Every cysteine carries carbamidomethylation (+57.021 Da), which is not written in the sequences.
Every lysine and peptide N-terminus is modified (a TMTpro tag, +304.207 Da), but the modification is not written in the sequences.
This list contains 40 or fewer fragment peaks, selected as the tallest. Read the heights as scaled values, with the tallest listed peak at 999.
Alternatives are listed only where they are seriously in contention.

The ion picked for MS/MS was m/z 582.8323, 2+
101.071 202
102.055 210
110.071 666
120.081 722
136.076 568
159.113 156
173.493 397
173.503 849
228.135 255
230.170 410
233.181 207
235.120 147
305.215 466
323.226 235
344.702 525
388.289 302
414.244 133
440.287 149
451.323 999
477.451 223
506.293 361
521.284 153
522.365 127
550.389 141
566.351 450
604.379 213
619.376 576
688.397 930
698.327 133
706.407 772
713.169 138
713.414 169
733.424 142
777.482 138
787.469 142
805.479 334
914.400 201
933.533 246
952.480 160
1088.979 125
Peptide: GGSISVQVN (98%)
Mods: only the fixed ones
Molecular formula: C43[13C]7H86N12[15N]2O17
Calculated mass: 1163.6471 Da
Mass error: +2.5 ppm
Share of listed intensity explained: 31%
Bond coverage: 5 of 8
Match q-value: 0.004
Organism: Mus musculus
Cleavage: one end was not made by the enzyme
Order not shown by the fragments: G1-S3, V8-N9
Peak assignments: 101.071 Q immonium | 305.215 intact tag | 506.293 b3+ | 619.376 b4+ | 688.397 b5-H2O+ | 706.407 b5+ | 777.482 a6+ | 787.469 b6-H2O+ | 805.479 b6+ | 933.533 b7+

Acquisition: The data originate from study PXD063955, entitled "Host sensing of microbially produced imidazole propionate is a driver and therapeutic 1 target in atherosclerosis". This one is from Mus musculus. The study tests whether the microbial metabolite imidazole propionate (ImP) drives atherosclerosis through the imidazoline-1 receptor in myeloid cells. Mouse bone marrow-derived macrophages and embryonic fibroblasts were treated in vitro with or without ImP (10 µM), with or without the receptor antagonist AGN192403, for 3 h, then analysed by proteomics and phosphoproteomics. Digested with trypsin. How were the spectra acquired? On Orbitrap Fusion, using HCD.